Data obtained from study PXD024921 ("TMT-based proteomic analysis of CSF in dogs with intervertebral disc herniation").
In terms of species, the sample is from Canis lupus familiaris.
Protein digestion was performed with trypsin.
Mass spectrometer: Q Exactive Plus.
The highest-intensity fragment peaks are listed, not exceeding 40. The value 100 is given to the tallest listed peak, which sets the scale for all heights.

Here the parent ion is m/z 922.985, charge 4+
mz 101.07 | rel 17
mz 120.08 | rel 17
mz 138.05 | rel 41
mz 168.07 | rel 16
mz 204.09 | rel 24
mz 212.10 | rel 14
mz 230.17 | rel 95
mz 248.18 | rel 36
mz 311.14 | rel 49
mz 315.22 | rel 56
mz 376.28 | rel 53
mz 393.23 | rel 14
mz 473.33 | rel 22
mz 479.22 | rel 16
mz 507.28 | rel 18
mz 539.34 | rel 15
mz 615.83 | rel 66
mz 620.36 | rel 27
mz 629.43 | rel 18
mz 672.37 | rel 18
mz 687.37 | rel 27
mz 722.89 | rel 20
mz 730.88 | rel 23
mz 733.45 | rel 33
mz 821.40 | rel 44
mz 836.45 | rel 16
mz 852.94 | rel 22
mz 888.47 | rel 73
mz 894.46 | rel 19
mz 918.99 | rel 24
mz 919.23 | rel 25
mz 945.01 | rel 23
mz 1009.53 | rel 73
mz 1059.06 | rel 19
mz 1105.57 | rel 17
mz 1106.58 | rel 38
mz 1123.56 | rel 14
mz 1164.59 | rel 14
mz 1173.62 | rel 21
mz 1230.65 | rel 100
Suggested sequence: (tmt)-YNILPEREESPFALEVQTLPQTC(cam)DRPK(tmt)
Posterior probability: 0.90
Modified residues: a TMT 6/10/11-plex tag on the N-terminus, carbamidomethylation on C23 and a TMT 6/10/11-plex tag on K27
Calculated mass: 3687.9336 Da
Matched intensity: 70%
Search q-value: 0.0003
Protein's organism: Canis lupus
Order taken from the database: P5-E9, P11-F12, P20-D24
Fragment assignments:
mz 101.07 | rel 17 | ann imm. Q
mz 120.08 | rel 17 | ann imm. F
mz 138.05 | rel 41 | ann ?
mz 168.07 | rel 16 | ann ?
mz 204.09 | rel 24 | ann ?
mz 212.10 | rel 14 | ann ?
mz 230.17 | rel 95 | ann cleaved tag
mz 248.18 | rel 36 | ann ?
mz 311.14 | rel 49 | ann ?
mz 315.22 | rel 56 | ann y3^2+
mz 376.28 | rel 53 | ann y1
mz 393.23 | rel 14 | ann b1
mz 473.33 | rel 22 | ann y2
mz 479.22 | rel 16 | ann ?
mz 507.28 | rel 18 | ann b2
mz 539.34 | rel 15 | ann ?
mz 615.83 | rel 66 | ann y8^2+
mz 620.36 | rel 27 | ann b3
mz 629.43 | rel 18 | ann y3
mz 672.37 | rel 18 | ann y9^2+
mz 687.37 | rel 27 | ann b9^2+
mz 722.89 | rel 20 | ann y10^2+
mz 730.88 | rel 23 | ann b10^2+
mz 733.45 | rel 33 | ann b4
mz 821.40 | rel 44 | ann ?
mz 836.45 | rel 16 | ann ?
mz 852.94 | rel 22 | ann b12^2+
mz 888.47 | rel 73 | ann b13^2+
mz 894.46 | rel 19 | ann ?
mz 918.99 | rel 24 | ann ?
mz 919.23 | rel 25 | ann ?
mz 945.01 | rel 23 | ann b14^2+
mz 1009.53 | rel 73 | ann b15^2+
mz 1059.06 | rel 19 | ann b16^2+
mz 1105.57 | rel 17 | ann ?
mz 1106.58 | rel 38 | ann y17-NH3^2+
mz 1123.56 | rel 14 | ann ?
mz 1164.59 | rel 14 | ann ?
mz 1173.62 | rel 21 | ann b18^2+
mz 1230.65 | rel 100 | ann y8